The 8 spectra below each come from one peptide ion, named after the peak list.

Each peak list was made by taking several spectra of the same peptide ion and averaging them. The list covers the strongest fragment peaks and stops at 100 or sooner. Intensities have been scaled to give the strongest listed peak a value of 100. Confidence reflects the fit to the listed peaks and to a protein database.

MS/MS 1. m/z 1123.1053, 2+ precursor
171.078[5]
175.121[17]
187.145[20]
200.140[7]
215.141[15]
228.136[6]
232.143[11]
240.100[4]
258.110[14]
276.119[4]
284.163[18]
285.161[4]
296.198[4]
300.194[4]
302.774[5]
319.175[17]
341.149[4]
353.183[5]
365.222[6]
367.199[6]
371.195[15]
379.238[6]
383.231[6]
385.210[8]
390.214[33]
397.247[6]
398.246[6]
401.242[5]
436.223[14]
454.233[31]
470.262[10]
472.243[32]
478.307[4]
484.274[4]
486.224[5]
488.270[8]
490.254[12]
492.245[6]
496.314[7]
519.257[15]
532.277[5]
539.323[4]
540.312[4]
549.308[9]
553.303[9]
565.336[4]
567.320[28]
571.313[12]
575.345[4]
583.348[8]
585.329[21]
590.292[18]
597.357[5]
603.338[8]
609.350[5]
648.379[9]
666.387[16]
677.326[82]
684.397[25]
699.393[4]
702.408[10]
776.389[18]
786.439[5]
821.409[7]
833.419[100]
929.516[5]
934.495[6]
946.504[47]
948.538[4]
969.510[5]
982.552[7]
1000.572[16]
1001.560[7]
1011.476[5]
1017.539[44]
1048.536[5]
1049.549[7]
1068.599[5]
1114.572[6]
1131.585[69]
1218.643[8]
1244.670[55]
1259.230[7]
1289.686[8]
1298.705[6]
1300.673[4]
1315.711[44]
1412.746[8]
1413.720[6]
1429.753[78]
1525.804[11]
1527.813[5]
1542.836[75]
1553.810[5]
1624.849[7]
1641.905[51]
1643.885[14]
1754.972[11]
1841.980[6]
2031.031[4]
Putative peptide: TISTSIVLN[+0.9840]ALNALGVSAEASGR
Match confidence: 99%
Matched peaks: y1 at 175.121, a2 at 187.145, int(LN-CO) at 200.140, b2 at 215.141, int(LN) at 228.136, y2 at 232.143, int(STS-H2O) at 258.110, int(STS) at 276.119, b3-H2O at 284.163, b3-H2O M+1 at 285.161, int(SIV) at 300.194, y3 at 319.175, b4-H2O at 385.210, y4 at 390.214, int(TSIV) at 401.242, b5-H2O at 472.243, b5 at 490.254, y5 at 519.257, a6 at 575.345, b6-H2O at 585.329, y6 at 590.292, b6 at 603.338, y7 at 677.326, b7-H2O at 684.397, b7 at 702.408, y8 at 776.389, y9 at 833.419, y10 at 946.504, b10 at 1001.560, y11 at 1017.539, y12 at 1131.585, y13 at 1244.670, y14 at 1315.711, y15-NH3 at 1413.720, y16-H2O at 1525.804

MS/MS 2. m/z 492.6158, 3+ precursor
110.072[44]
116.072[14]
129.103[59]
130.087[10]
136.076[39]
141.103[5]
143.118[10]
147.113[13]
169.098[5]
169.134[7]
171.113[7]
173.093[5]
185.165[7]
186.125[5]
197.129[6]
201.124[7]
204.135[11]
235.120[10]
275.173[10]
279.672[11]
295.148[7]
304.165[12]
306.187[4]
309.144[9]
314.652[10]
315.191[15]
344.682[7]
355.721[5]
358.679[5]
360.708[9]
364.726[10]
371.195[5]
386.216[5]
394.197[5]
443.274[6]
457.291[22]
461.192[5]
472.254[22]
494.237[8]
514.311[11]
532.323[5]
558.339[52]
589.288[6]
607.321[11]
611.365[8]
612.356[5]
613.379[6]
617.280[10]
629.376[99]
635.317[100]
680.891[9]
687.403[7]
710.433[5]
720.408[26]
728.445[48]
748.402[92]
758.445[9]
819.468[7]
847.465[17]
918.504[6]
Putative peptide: SREVYIVATGRKP
Match confidence: 99%
Matched peaks: y1 at 116.072, immonium Y at 136.076, int(VA-CO) at 143.118, int(VA) at 171.113, int(AT) at 173.093, y5++ at 279.672, y6-H2O++ at 306.187, y6++ at 315.191, y7-H2O++ at 355.721, y7++ at 364.726, int(ATGR) at 386.216, int(TGRK) at 443.274, y4 at 457.291, b4 at 472.254, y5 at 558.339, a5 at 607.321, y6-H2O at 611.365, y6 at 629.376, b5 at 635.317, b12++ at 680.891, y7-H2O at 710.433, a6 at 720.408, y7 at 728.445, b6 at 748.402, a7 at 819.468, b7 at 847.465, b8 at 918.504

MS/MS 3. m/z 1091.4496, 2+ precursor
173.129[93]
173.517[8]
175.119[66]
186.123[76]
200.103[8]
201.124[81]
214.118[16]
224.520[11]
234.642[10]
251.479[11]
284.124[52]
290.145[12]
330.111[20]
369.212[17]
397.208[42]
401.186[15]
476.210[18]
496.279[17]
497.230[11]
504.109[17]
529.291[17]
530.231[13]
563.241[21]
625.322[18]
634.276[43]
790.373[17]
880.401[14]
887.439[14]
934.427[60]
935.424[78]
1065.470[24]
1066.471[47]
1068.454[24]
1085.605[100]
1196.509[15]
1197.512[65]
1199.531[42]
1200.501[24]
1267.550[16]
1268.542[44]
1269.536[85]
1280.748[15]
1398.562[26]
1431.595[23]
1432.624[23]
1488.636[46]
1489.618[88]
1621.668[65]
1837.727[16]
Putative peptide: TVMSEM[+15.9949]GYAMMGSGVASGEDR
Match confidence: 95%
Matched peaks: a2 at 173.129, y1 at 175.119, b2 at 201.124, y2 at 290.145, b4-H2O at 401.186, y4 at 476.210, b5-H2O at 530.231, y5 at 563.241, y6 at 634.276, y8 at 790.373, y10 at 934.427, y11 at 1065.470, y12 at 1196.509, y13 at 1267.550

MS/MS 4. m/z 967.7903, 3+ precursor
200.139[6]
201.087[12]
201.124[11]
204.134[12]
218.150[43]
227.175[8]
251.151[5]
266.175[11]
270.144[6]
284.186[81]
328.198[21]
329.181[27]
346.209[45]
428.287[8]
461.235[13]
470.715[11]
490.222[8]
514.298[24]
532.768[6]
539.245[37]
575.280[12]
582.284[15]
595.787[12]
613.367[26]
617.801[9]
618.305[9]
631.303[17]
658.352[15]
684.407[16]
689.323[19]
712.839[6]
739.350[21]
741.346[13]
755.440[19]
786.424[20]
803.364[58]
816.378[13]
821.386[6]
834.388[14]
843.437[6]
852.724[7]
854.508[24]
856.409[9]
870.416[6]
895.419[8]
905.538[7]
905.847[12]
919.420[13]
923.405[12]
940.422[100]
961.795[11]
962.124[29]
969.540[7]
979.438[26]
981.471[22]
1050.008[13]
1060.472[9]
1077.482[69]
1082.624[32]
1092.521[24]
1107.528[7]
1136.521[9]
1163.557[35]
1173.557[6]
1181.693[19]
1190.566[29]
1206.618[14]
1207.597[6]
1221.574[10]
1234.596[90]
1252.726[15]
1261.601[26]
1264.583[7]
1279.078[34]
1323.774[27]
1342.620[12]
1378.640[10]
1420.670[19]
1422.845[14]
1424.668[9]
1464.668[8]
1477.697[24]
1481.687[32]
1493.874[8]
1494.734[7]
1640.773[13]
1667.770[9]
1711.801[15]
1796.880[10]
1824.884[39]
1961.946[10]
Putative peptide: SSGGARWNYLAAWGYALHHNNNDQAK
Match confidence: 99%
Matched peaks: y2-H2O at 200.139, y2-NH3 at 201.124, y2 at 218.150, int(LH) at 251.151, y3-H2O at 328.198, y3-NH3 at 329.181, y3 at 346.209, y4 at 461.235, y8++ at 470.715, b9++ at 490.222, y9++ at 539.245, y5 at 575.280, b11++ at 582.284, y10++ at 595.787, b12++ at 617.801, b12++ M+1 at 618.305, y11++ at 631.303, y6 at 689.323, y12++ at 712.839, b14++ at 739.350, y13++ at 741.346, y7 at 803.364, b8 at 816.378, y14++ at 834.388, b16++ at 856.409, y8-NH3 at 923.405, y8 at 940.422, prec-H2O+++ at 961.795, prec-NH3+++ at 962.124, b9 at 979.438, b18++ at 981.471, b19++ at 1050.008, y9 at 1077.482, b10 at 1092.521, b11 at 1163.557, y10 at 1190.566, a12 at 1206.618, b12 at 1234.596, y11 at 1261.601, b24++ at 1342.620, b13 at 1420.670, y12 at 1424.668, y13-NH3 at 1464.668, b14 at 1477.697, y13 at 1481.687, b15 at 1640.773, y14 at 1667.770, b16 at 1711.801, a17 at 1796.880, b17 at 1824.884, b18 at 1961.946

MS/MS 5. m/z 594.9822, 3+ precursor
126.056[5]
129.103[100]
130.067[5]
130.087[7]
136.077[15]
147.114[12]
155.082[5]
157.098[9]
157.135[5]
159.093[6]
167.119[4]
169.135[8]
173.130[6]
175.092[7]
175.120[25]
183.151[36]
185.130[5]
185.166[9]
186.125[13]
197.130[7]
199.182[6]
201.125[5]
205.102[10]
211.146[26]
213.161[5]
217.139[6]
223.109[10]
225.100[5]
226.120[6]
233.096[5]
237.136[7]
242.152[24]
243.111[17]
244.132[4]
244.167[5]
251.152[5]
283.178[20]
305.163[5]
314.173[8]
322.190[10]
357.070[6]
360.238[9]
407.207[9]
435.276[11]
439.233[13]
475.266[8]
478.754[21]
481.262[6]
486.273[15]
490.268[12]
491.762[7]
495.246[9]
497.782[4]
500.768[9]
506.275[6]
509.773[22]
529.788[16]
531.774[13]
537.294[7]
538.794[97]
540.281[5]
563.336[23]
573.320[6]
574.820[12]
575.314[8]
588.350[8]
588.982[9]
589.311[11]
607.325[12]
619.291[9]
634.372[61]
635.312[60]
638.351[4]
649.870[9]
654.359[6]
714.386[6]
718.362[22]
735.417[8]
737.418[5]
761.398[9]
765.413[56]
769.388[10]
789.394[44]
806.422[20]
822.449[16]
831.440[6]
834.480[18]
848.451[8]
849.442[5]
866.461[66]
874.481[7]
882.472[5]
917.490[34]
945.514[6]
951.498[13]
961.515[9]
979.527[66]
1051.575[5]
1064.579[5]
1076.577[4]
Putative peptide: SYRVEPGKTMAQLFR
Match confidence: 99%
Matched peaks: immonium Y at 136.077, y1 at 175.120, a2 at 223.109, b2-H2O at 233.096, int(PGK) at 283.178, y2-NH3 at 305.163, y2 at 322.190, b3 at 407.207, y3 at 435.276, y8++ at 497.782, b9-H2O++ at 500.768, b4 at 506.275, b9++ at 509.773, y4 at 563.336, y10++ at 574.820, y10++ M+1 at 575.314, prec-H2O+++ at 588.982, prec-NH3+++ at 589.311, y5 at 634.372, a7 at 761.398, y6 at 765.413, b7 at 789.394, y14++ at 848.451, y7-NH3 at 849.442, y7 at 866.461, b8 at 917.490, y9 at 1051.575

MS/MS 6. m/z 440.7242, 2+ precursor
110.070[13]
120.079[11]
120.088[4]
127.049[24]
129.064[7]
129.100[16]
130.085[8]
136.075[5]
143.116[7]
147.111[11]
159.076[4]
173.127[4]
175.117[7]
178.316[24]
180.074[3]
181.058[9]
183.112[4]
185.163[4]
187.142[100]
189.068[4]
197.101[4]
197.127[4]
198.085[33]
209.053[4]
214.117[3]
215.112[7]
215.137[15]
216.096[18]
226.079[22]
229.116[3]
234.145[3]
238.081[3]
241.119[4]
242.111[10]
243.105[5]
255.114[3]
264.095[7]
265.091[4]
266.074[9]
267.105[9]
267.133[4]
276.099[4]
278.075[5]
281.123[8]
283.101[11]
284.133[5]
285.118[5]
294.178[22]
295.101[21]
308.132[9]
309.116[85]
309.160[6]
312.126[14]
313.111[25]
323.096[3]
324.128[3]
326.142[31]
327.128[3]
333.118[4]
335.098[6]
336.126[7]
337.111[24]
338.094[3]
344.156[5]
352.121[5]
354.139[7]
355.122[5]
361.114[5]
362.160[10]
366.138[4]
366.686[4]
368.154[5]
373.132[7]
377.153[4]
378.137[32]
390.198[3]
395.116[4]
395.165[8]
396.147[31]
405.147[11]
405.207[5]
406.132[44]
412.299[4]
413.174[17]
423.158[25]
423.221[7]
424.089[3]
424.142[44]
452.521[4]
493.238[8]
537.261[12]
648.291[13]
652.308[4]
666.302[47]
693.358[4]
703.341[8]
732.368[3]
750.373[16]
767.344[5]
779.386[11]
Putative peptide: TLENEFK
Match confidence: 99%
Matched peaks: immonium F at 120.079, y1-H2O at 129.100, y1-NH3 at 130.085, y1 at 147.111, a2 at 187.142, b2-H2O at 197.127, b2 at 215.137, y2 at 294.178, int(ENE-H2O) at 355.122, int(ENE) at 373.132, y6++ at 390.198, y3-H2O at 405.207, y3 at 423.221, y4 at 537.261, y5-H2O at 648.291, y5 at 666.302, y6 at 779.386

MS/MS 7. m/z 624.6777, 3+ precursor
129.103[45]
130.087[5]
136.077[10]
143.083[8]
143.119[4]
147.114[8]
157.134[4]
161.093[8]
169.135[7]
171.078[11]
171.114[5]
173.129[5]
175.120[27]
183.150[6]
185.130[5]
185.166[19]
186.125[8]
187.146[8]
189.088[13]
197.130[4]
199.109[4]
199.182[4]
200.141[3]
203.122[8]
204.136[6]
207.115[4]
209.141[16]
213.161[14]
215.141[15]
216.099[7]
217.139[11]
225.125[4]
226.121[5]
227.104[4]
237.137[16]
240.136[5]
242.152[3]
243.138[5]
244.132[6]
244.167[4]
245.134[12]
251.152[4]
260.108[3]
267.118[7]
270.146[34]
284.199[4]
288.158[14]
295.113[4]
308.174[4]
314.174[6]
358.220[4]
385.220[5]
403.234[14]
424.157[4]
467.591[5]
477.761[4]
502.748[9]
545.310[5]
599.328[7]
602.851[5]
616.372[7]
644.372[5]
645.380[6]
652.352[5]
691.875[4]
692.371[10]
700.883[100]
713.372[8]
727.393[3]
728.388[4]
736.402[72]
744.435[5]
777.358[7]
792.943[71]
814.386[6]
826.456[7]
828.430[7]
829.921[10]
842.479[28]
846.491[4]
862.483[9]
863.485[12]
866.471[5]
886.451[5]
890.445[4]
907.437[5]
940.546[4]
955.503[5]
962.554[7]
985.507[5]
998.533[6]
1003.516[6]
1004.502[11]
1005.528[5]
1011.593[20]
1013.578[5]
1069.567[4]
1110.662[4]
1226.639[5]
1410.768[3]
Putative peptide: STVLAPTTVVTRQDIDR
Match confidence: 90%
Matched peaks: int(LA-CO) at 157.134, a2 at 161.093, b2-H2O at 171.078, int(PT-CO) at 171.114, y1 at 175.120, int(LA) at 185.130, int(VL-CO) at 185.166, b2 at 189.088, int(PT) at 199.109, int(VL) at 213.161, b3-H2O at 270.146, int(VLA) at 284.199, b3 at 288.158, y3-H2O at 385.220, y3 at 403.234, y11++ at 652.352, y12-H2O++ at 691.875, y12-NH3++ at 692.371, y12++ at 700.883, y13-H2O++ at 727.393, y13++ at 736.402, y14++ at 792.943, y15++ at 842.479, y7-NH3 at 886.451, y8-NH3 at 985.507

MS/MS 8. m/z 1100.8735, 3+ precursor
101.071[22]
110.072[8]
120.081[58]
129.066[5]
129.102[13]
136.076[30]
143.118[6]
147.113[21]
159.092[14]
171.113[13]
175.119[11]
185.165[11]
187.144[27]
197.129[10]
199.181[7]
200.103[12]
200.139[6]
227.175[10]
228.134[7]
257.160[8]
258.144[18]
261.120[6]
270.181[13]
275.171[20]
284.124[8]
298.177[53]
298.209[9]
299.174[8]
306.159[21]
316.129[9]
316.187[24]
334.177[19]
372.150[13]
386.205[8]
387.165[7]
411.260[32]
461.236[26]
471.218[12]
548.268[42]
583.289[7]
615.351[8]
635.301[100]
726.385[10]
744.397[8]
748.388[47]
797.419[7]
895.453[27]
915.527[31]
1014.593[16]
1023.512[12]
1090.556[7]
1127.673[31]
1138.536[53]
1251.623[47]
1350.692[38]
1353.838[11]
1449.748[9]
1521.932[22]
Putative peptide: TLTIWEAQFGDFAN[+0.9840]GAQVVIDQFISSGEQK
Match confidence: 99%
Matched peaks: immonium Q at 101.071, immonium F at 120.081, int(GA) at 129.066, y1-H2O at 129.102, y1 at 147.113, immonium W at 159.092, a2 at 187.144, b2-H2O at 197.129, int(AQ) at 200.103, int(QV-CO) at 200.139, int(QV) at 228.134, y2-H2O at 257.160, y2-NH3 at 258.144, y2 at 275.171, b3-H2O at 298.177, int(AQV) at 299.174, int(WE) at 316.129, b3 at 316.187, int(N[+0.9840]GAQ) at 372.150, y3-H2O at 386.205, int(WEA) at 387.165, b4-H2O at 411.260, y4 at 461.236, y5 at 548.268, b5 at 615.351, y6 at 635.301, b6-H2O at 726.385, b6 at 744.397, y7 at 748.388, b7-H2O at 797.419, y8 at 895.453, y9 at 1023.512, b9 at 1090.556, y10 at 1138.536, y11 at 1251.623, y12 at 1350.692, y13 at 1449.748

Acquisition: In terms of species, the sample is from Escherichia coli. Fragmentation by HCD.